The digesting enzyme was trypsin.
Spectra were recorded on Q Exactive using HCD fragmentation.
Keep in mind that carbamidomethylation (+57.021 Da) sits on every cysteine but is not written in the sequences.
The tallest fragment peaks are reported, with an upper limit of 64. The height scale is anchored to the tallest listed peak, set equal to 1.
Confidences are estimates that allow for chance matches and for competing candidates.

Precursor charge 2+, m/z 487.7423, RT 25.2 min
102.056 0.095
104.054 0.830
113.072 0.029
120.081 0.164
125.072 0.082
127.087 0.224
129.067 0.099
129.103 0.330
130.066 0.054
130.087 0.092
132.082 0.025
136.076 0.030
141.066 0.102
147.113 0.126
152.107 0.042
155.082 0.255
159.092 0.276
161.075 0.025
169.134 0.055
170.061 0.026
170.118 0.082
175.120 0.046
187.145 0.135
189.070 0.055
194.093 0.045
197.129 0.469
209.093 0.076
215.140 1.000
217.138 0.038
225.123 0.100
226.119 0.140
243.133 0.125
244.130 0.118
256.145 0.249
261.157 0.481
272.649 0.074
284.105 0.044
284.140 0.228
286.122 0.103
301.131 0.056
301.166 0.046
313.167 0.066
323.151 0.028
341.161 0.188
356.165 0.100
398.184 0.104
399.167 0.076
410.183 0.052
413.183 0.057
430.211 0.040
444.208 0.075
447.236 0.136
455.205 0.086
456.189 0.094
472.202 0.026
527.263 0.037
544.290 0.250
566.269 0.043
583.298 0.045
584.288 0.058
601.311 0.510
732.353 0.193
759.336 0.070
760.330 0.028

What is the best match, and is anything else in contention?
ELMGPWNK (secure)

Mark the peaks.
| m/z | ion |
|---|---|
| 147.113 | y(1) |
| 261.157 | y(2) |
| 447.236 | y(3) |
| 544.290 | y(4) |
| 272.649 | y(4)++ |
| 601.311 | y(5) |
| 732.353 | y(6) |
| 243.133 | b(2) |
| 129.103 | y(1)-H2O |
| 130.087 | y(1)-NH3 |
| 244.130 | y(2)-NH3 |
| 430.211 | y(3)-NH3 |
| 527.263 | y(4)-NH3 |
| 584.288 | y(5)-NH3 |
| 225.123 | b(2)-H2O |
| 356.165 | b(3)-H2O |
| 413.183 | b(4)-H2O |
| 102.056 | a(1) |
| 215.140 | a(2) |
| 127.087 | internal GP-CO |
| 155.082 | internal GP |
| 161.075 | internal MG-CO |
| 189.070 | internal MG |
| 256.145 | internal PW-CO |
| 284.140 | internal PW |
| 286.122 | internal MGP |
| 301.131 | internal WN |
| 341.161 | internal GPW |
| 398.184 | internal PWN |
| 455.205 | internal GPWN |
| 472.202 | internal MGPW |
| 104.054 | immonium M |
| 159.092 | immonium W |

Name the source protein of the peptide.
Plasminogen activator inhibitor 1 (SERPINE1, P05121), residues 104 to 111.

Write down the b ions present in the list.
b2.

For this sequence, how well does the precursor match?
The calculated m/z comes out at 487.7418, for an error of +0.9 ppm.

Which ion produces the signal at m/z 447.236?
The ion y(3) gives the peak at m/z 447.236; it corresponds to the last 3 residues (WNK), charge 1+.